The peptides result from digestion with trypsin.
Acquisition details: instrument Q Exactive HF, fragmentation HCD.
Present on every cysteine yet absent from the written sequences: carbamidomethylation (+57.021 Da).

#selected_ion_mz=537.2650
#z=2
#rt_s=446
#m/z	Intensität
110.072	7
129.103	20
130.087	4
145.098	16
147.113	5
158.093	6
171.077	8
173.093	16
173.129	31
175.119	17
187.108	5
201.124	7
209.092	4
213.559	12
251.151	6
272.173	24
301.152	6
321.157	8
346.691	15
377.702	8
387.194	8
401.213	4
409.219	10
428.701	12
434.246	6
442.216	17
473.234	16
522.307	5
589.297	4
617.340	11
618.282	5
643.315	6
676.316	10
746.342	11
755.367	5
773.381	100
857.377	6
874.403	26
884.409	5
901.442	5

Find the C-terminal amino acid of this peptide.
The residue is arginine (R).

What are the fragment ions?
ion	m/z
a2	145.098
y1-NH3	158.093
b2	173.093
y1	175.119
y2	272.173
b3	301.152
y7++	387.194
y3	401.213
y8-H2O++	442.216
y5	589.297
y7-H2O	755.367
y7	773.381
y8-NH3	884.409
y8	901.442

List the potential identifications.
TAQPSSTEPR (very strong, 99%)

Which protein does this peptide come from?
Talin-1 isoform X1 (tln1, A0A8M2B1K5), residues 625 to 634.